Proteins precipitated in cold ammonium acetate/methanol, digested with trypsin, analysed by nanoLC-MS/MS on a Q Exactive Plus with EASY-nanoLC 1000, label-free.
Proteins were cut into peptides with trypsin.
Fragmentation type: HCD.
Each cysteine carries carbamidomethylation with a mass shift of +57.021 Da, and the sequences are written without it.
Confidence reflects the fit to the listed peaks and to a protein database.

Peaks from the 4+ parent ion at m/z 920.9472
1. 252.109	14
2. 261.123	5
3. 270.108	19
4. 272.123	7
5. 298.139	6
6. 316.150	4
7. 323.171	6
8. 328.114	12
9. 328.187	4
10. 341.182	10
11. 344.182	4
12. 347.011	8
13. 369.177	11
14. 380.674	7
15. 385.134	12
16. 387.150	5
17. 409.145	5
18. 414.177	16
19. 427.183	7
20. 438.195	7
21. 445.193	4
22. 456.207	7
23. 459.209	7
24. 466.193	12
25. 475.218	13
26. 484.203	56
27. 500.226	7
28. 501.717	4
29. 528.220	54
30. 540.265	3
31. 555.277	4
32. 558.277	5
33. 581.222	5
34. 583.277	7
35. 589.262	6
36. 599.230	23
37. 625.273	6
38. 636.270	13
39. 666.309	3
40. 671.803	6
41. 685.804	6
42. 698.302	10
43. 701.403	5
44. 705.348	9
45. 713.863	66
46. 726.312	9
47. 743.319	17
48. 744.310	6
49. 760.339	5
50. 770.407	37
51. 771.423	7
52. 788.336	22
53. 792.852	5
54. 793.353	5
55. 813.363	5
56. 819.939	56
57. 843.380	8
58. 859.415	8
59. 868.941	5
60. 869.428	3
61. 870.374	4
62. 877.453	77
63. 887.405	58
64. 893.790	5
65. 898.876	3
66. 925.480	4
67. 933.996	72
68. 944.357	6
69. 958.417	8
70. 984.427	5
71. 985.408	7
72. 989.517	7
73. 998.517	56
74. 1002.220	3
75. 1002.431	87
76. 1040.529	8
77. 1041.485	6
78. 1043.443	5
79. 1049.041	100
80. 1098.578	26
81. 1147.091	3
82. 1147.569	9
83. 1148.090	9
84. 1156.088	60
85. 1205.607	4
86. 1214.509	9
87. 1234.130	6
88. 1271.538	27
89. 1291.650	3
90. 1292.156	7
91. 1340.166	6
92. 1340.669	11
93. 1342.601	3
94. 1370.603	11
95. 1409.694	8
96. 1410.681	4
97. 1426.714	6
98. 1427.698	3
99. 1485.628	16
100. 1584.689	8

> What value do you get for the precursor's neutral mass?
Neutral mass: 3679.760 Da; formula: (m/z − 1.00728) × 4.

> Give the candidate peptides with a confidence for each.
FEHNPYVDPDGVDVTELDVLPFNTHEQIRER - very high

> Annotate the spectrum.
252.109: internal HN, 261.123: internal PY, 270.108: internal PDG, 272.123: internal DGV, 298.139: internal DVT-18, 316.150: internal DVT, 323.171: y7(3+), 328.114: internal DPD, 328.187: internal LDV, 344.182: internal TEL, 369.177: internal PDGV, 385.134: internal DPDG, 387.150: internal DGVD, 414.177: b3, 427.183: internal VDPD, 445.193: internal DVTE, 459.209: internal TELD, 475.218: internal PYVD, 484.203: internal PDGVD, 500.226: a4, 501.717: b8(2+), 528.220: b4, 625.273: b5, 636.270: b11(2+), 685.804: b12(2+), 701.403: y5, 705.348: y11-17(2+), 713.863: y11(2+), 743.319: b13(2+), 760.339: a6, 770.407: y12(2+), 788.336: b6, 792.852: b14(2+), 793.353: b14(2+) iso1, 819.939: y13(2+), 843.380: b15(2+), 859.415: a7, 868.941: y14-17(2+), 870.374: b7-17, 877.453: y14(2+), 887.405: b7, 893.790: y23(3+), 925.480: y15-17(2+), 933.996: y15(2+), 984.427: b8-18, 985.408: b8-17, 989.517: y16-18(2+), 998.517: y16(2+), 1002.431: b8, 1040.529: y17-17(2+), 1049.041: y17(2+), 1098.578: y18(2+), 1147.091: y19-18(2+), 1147.569: y19-17(2+), 1156.088: y19(2+), 1214.509: b10, 1234.130: y21(2+), 1271.538: b11, 1291.650: y22(2+), 1292.156: y22(2+) iso1, 1340.166: y23(2+), 1340.669: y23(2+) iso1, 1342.601: a12, 1370.603: b12, 1409.694: y11-17, 1426.714: y11, 1485.628: b13, 1584.689: b14

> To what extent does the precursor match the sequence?
The error is +1.5 ppm, given a calculated m/z of 920.9459.

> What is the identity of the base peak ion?
mz=1049.041; ion=y17(2+); description=the last 17 residues (TELDVLPFNTHEQIRER), charge 2+